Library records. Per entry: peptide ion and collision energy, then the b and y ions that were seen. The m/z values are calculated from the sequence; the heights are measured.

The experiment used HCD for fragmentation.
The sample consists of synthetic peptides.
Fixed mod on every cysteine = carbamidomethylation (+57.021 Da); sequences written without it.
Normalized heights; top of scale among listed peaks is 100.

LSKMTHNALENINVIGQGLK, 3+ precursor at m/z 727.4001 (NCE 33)
pk 147.113 100 = y1
pk 201.123 43 = b2
pk 260.197 10 = y2
pk 317.218 16 = y3
pk 406.708 17 = b7^2
pk 442.226 32 = b8^2
pk 502.298 69 = y5
pk 563.290 13 = b10^2
pk 592.835 12 = y11^2
pk 615.382 73 = y6
pk 620.311 43 = b11^2
pk 649.377 11 = y12^2
pk 698.365 11 = b6
pk 714.451 39 = y7
pk 828.494 85 = y8
pk 996.530 12 = b9
pk 1055.621 20 = y10
pk 1184.663 33 = y11

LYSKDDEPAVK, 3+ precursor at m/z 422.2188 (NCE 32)
pk 147.113 50 = y1
pk 207.639 10 = y4^2
pk 246.181 31 = y2
pk 277.155 7 = b2
pk 317.218 13 = y3
pk 414.271 76 = y4
pk 451.235 34 = y8^2
pk 494.751 53 = y9^2
pk 543.314 19 = y5
pk 576.283 29 = y10^2
pk 658.341 21 = y6
pk 773.368 100 = y7
pk 851.378 4 = b7
pk 901.463 17 = y8
pk 988.495 14 = y9

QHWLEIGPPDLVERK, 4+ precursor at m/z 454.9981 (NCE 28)
pk 147.113 6 = y1
pk 266.125 9 = b2
pk 283.148 3 = b4^2
pk 303.214 5 = y2
pk 318.519 5 = y8^3
pk 322.708 3 = y5^2
pk 337.526 3 = y9^3
pk 347.669 6 = b5^2
pk 375.221 3 = y10^3
pk 380.222 1 = y6^2
pk 404.211 2 = b6^2
pk 428.748 28 = y7^2
pk 432.257 7 = y3
pk 432.722 2 = b7^2
pk 452.204 16 = b3
pk 477.274 91 = y8^2
pk 505.785 100 = y9^2
pk 531.325 10 = y4
pk 562.327 28 = y10^2
pk 565.288 11 = b4
pk 626.848 6 = y11^2
pk 644.409 10 = y5
pk 694.331 27 = b5
pk 759.436 8 = y6
pk 807.415 1 = b6
pk 856.489 47 = y7
pk 864.436 2 = b7
pk 953.541 2 = y8
pk 1010.563 3 = y9

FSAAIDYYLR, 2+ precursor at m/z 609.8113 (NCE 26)
pk 175.119 5 = y1
pk 235.108 36 = b2
pk 288.203 5 = y2
pk 306.145 22 = b3
pk 377.182 38 = b4
pk 421.724 6 = y6^2
pk 451.266 11 = y3
pk 457.243 2 = y7^2
pk 490.266 10 = b5
pk 492.761 6 = y8^2
pk 536.277 3 = y9^2
pk 605.293 3 = b6
pk 614.330 27 = y4
pk 729.357 100 = y5
pk 768.356 1 = b7
pk 842.441 82 = y6
pk 913.478 61 = y7
pk 931.420 1 = b8
pk 984.515 78 = y8
pk 1044.504 1 = b9
pk 1071.547 30 = y9

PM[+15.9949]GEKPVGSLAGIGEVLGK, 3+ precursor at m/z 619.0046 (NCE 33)
pk 147.113 48 = y1
pk 159.113 6 = y3^2
pk 204.134 57 = y2
pk 245.095 27 = b2
pk 317.218 42 = y3
pk 328.657 7 = b6^2
pk 378.191 12 = b7^2
pk 416.287 25 = y4
pk 431.159 15 = b4
pk 450.218 15 = b9^2
pk 506.760 17 = b10^2
pk 542.279 17 = b11^2
pk 545.329 22 = y5
pk 559.254 23 = b5
pk 570.790 20 = b12^2
pk 602.351 73 = y6
pk 627.332 26 = b13^2
pk 655.842 10 = b14^2
pk 715.435 19 = y7
pk 720.364 22 = b15^2
pk 755.376 11 = b7
pk 769.898 8 = b16^2
pk 772.456 99 = y8
pk 805.959 11 = y17^2
pk 812.397 9 = b8
pk 843.493 100 = y9
pk 899.429 15 = b9
pk 956.578 15 = y10
pk 1100.631 23 = y12
pk 1140.572 11 = b12

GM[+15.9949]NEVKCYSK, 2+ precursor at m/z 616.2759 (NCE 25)
pk 147.113 79 = y1
pk 205.064 54 = b2
pk 234.145 69 = y2
pk 319.107 25 = b3
pk 397.208 34 = y3
pk 448.150 51 = b4
pk 514.247 80 = y8^2
pk 547.218 16 = b5
pk 557.239 73 = y4
pk 587.765 42 = y9^2
pk 685.334 91 = y5
pk 784.402 82 = y6
pk 913.445 34 = y7
pk 998.407 34 = b8
pk 1027.488 100 = y8
pk 1085.439 19 = b9

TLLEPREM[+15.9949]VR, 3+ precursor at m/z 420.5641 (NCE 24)
pk 175.119 1 = y1
pk 215.139 11 = b2
pk 328.223 1 = b3
pk 402.213 20 = y6^2
pk 466.735 9 = y7^2
pk 523.277 100 = y8^2
pk 579.819 11 = y9^2

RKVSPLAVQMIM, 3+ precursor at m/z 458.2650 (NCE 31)
pk 150.058 69 = y1
pk 263.142 11 = y2
pk 284.682 1 = b5^2
pk 341.224 5 = b6^2
pk 376.742 37 = b7^2
pk 384.272 2 = b3
pk 426.277 58 = b8^2
pk 471.304 3 = b4
pk 490.306 100 = b9^2
pk 555.826 24 = b10^2
pk 681.441 6 = b6
pk 752.478 16 = b7
pk 851.546 16 = b8
pk 979.605 14 = b9
pk 1110.645 5 = b10

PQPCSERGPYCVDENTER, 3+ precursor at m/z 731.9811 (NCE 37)
pk 175.119 42 = y1
pk 226.119 64 = b2
pk 304.162 6 = y2
pk 405.209 5 = y3
pk 519.252 19 = y4
pk 648.295 50 = y5
pk 670.283 3 = y11^2
pk 748.333 12 = y12^2
pk 763.322 18 = y6
pk 812.855 3 = y13^2
pk 856.371 10 = y14^2
pk 862.390 8 = y7
pk 936.386 23 = y15^2
pk 984.912 100 = y16^2
pk 1022.421 11 = y8
pk 1048.942 2 = y17^2
pk 1185.484 4 = y9
pk 1282.537 9 = y10
pk 1339.558 19 = y11